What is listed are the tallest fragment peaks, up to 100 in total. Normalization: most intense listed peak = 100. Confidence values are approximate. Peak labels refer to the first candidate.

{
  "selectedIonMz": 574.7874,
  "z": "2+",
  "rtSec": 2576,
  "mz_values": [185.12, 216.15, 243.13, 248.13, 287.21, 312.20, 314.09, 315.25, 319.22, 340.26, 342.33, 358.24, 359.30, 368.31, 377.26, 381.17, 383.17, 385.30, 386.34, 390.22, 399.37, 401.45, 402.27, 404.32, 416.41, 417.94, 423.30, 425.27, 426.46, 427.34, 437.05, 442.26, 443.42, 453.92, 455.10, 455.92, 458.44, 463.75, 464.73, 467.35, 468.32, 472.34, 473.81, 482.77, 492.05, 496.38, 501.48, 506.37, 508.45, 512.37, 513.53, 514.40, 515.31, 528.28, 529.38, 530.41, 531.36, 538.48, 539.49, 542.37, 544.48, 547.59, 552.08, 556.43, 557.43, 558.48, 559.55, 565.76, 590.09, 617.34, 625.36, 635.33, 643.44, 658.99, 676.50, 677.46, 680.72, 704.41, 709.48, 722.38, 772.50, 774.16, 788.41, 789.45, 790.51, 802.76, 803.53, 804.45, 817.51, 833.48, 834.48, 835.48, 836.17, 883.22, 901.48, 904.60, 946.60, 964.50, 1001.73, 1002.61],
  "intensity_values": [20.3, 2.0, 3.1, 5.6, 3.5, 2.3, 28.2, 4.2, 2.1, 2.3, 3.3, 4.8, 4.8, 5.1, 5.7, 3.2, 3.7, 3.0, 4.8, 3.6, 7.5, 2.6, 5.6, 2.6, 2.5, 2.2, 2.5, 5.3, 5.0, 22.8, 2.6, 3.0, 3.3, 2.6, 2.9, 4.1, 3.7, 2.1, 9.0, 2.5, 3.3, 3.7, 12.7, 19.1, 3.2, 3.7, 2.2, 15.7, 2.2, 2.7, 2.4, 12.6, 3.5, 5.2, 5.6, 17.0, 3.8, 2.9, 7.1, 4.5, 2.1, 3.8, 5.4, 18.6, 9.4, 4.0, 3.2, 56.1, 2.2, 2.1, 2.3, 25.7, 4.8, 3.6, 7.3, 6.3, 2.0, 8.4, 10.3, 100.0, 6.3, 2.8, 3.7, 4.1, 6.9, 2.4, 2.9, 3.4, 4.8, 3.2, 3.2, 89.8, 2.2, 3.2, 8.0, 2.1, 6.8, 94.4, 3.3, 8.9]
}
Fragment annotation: 248.13 is y2 +TK, 377.26 is y3 +E, 506.37 is y4 +E, 635.33 is y5 +E, 722.38 is y6 +S, 835.48 is y7 +L, 964.50 is y8 +E, 482.77 is y8++, 185.12 is b2 +AL, 314.09 is b3 +E, 427.34 is b4 +L, 514.40 is b5 +S, 643.44 is b6 +E, 772.50 is b7 +E, 901.48 is b8 +E, 1002.61 is b9 +T, 359.30 is y3-H2O, 617.34 is y5-H2O, 704.41 is y6-H2O, 473.81 is y8-H2O++, 530.41 is y9-H2O++, 496.38 is b5-H2O, 625.36 is b6-H2O, 399.37 is a4, 565.76 is precursor-H2O++, 515.31 is b5 13C
Peptide call: ALELSEEETK (confidence 98%)
Modified residues: none | Elemental formula: C48H81N11O21 | Monoisotopic mass: 1147.5608 Da | Bonds covered: 8 of 9 | Protein: Aminodeoxychorismate synthase component 1 (pabB, P28820) | Residues: 459-468 | Protein's organism: Bacillus subtilis | Neutral mass: 1147.560 Da | Order taken from the database: A1-L2

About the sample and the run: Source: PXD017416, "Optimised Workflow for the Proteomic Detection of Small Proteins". The sample is from Bacillus subtilis subsp. subtilis str. 168. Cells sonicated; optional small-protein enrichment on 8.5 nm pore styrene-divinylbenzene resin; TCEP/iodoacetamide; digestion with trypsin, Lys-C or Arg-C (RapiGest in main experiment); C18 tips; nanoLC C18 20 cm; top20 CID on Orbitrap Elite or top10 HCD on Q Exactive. Sample details: strain: 168 trp+; material: cells; extract: trypsin digest; method: LTQ Orbitrap Elite, CID. Peptides were generated by digestion with trypsin. Fragmentation by CID. Fragment tolerance: 0.5 m/z.